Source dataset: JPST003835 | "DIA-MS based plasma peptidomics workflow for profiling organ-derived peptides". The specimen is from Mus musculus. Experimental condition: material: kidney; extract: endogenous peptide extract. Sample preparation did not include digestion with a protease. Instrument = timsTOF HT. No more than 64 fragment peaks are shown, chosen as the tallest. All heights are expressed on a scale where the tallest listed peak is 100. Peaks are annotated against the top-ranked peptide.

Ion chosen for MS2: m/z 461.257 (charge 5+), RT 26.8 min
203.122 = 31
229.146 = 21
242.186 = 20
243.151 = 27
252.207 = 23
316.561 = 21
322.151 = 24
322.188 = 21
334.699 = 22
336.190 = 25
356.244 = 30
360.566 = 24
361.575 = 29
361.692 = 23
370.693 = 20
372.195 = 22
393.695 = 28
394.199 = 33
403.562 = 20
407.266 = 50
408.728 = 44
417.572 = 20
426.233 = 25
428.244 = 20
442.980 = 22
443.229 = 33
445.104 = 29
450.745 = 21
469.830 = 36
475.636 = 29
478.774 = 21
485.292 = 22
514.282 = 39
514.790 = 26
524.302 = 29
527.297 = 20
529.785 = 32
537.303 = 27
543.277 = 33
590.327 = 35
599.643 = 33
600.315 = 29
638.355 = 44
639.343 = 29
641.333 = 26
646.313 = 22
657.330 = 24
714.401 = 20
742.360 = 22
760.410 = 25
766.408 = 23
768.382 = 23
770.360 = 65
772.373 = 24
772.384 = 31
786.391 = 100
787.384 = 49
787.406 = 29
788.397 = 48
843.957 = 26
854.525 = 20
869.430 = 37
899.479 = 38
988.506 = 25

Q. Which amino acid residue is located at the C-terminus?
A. The residue is lysine (K).

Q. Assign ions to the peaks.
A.
* 407.266 = y3
* 524.302 = y9 2+
* 638.355 = y11 2+
* 356.244 = b3
* 485.292 = b4
* 336.190 = b5 2+
* 786.391 = b6
* 393.695 = b6 2+
* 899.479 = b7
* 514.282 = b8 2+
* 599.643 = b15 3+
* 242.186 = y2-H2O
* 768.382 = b6-H2O

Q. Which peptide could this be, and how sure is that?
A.
1. ARKEWDLKPMADRAQVFLK 0.99

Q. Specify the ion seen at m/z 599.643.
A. The m/z 599.643 peak is b15 3+, meaning the first 15 residues (ARKEWDLKPMADRAQ), charge 3+.

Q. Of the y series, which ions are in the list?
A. y3, y9 and y11.

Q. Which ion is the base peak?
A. m/z: 786.391 | Ion: b6 | Description: the first 6 residues (ARKEWD), charge 1+

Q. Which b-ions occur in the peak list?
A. b3, b4, b5, b6, b7, b8 and b15.